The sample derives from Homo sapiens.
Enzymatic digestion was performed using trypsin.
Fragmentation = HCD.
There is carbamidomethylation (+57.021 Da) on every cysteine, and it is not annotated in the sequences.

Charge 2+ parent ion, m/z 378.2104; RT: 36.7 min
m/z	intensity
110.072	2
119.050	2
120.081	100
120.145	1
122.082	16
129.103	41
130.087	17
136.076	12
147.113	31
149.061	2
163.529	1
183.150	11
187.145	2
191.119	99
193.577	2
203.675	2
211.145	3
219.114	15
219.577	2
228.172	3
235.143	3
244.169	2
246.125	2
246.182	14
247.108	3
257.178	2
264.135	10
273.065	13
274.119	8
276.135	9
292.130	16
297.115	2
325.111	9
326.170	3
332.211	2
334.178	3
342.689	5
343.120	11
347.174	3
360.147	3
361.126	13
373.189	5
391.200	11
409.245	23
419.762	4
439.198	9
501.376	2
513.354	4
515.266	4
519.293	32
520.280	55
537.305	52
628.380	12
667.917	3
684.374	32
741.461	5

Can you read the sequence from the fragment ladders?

Precursor (2+) at m/z 378.2104: neutral mass 754.406 Da.

y series (read from the C-terminus; start 19.018, water plus a proton):
y1 147.113: +128.095 = K
y2 246.182: +99.069 = V
y3 409.245: +163.063 = Y
y4 537.305: +128.060 = Q
y5 684.374: +147.069 = F
Taking the last y ion from MH+ leaves 71.04 = A

b ladder as read from the N-terminus, with a proton (1.007) as the base:
b2 219.114: +218.107 = a gap that could be A + F
b3 347.174: +128.060 = Q
The whole peptide (MH+ - H2O) lies 390.23 above the last b ion, matching residues left unassigned

Assigned peptide AFQYVK, theoretical mass 754.401 Da.

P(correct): 0.98
Fragment assignments: 120.08 = imm(F) | 129.10 = y1-H2O | 130.09 = y1-NH3 | 136.08 = imm(Y) | 147.11 = y1 | 191.12 = a2 | 219.11 = b2 | 228.17 = y2-H2O | 246.18 = y2 | 264.14 = internal QY-CO | 276.14 = internal FQ | 292.13 = internal QY | 334.18 = y5-NH3^2 | 342.69 = y5^2 | 347.17 = b3 | 391.20 = internal QYV | 409.25 = y3 | 439.20 = internal FQY | 519.29 = y4-H2O | 520.28 = y4-NH3 | 537.31 = y4 | 684.37 = y5